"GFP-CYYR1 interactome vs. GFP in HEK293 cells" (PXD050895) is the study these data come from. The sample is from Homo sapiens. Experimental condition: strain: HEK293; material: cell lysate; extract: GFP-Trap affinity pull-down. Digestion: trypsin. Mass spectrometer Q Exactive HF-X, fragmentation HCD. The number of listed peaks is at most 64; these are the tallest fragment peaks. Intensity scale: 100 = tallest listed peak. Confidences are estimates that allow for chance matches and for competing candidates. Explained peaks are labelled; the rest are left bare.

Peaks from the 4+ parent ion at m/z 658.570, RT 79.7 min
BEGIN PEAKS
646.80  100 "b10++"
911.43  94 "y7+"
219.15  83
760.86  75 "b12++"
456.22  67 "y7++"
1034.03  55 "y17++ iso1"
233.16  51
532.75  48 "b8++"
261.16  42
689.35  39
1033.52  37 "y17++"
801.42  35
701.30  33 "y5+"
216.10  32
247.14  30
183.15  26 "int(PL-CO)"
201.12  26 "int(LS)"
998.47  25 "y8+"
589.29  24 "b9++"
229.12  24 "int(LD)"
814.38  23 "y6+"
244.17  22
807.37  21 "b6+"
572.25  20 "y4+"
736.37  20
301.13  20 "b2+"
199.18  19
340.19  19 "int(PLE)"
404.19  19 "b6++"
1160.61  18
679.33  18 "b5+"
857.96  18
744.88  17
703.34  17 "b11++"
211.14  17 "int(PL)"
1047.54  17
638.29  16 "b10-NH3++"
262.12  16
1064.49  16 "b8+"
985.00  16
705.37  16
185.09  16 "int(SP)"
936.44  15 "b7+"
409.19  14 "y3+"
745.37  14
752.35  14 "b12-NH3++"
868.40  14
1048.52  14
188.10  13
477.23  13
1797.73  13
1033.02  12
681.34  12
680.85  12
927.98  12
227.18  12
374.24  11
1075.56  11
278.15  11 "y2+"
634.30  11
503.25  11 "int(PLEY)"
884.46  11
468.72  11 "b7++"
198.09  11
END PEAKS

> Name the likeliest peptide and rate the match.
- YHQHLQEQLDLDLSPLEYMMK | 0.99

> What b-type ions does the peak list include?
b2, b5, b6, b7, b8, b9, b10, b11 and b12.

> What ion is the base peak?
At m/z 646.80 the ion is b10++, which denotes the first 10 residues (YHQHLQEQLD), charge 2+.

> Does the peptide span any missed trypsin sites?
The peptide contains none.

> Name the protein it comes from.
ATP-binding cassette sub-family F member 2 (ABCF2, Q9UG63), residues 465 to 485.